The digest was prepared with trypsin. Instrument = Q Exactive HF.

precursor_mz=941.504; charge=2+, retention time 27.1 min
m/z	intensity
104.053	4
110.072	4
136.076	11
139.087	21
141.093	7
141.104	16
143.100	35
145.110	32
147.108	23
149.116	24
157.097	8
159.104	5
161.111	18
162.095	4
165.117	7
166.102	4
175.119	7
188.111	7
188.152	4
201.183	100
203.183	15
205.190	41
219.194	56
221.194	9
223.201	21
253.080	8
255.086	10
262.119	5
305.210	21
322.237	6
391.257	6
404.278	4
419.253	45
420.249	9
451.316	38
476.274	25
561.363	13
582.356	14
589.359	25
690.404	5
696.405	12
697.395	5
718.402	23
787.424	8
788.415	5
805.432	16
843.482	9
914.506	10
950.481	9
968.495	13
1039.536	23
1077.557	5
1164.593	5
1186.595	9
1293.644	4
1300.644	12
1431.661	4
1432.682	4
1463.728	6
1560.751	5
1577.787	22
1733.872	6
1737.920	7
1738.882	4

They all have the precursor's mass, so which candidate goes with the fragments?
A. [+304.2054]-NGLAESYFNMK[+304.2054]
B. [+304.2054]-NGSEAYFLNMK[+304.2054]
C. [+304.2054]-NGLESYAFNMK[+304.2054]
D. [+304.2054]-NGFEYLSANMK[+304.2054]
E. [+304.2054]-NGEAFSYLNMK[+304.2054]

[+304.2054]-NGLESYAFNMK[+304.2054], candidate C. Tally of matched b and y ions: 13 for A, 9 for B, 18 for C, 9 for D and 9 for E.

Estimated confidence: almost certain, 99%
Identified fragments: y1 at 451.316 | y2 at 582.356 | y3 at 696.405 | y5 at 914.506 | y6 at 1077.557 | y7 at 1164.593 | y8 at 1293.644 | y10 at 1463.728 | b1 at 419.253 | b2 at 476.274 | b3 at 589.359 | b4 at 718.402 | b5 at 805.432 | b6 at 968.495 | b7 at 1039.536 | b8 at 1186.595 | b9 at 1300.644 | b10 at 1431.661 | b5-H2O at 787.424 | b5-NH3 at 788.415 | b6-H2O at 950.481 | a1 at 391.257 | a3 at 561.363 | a4 at 690.404 | Imm-M at 104.053 | Imm-Y at 136.076 | intact tag at 305.210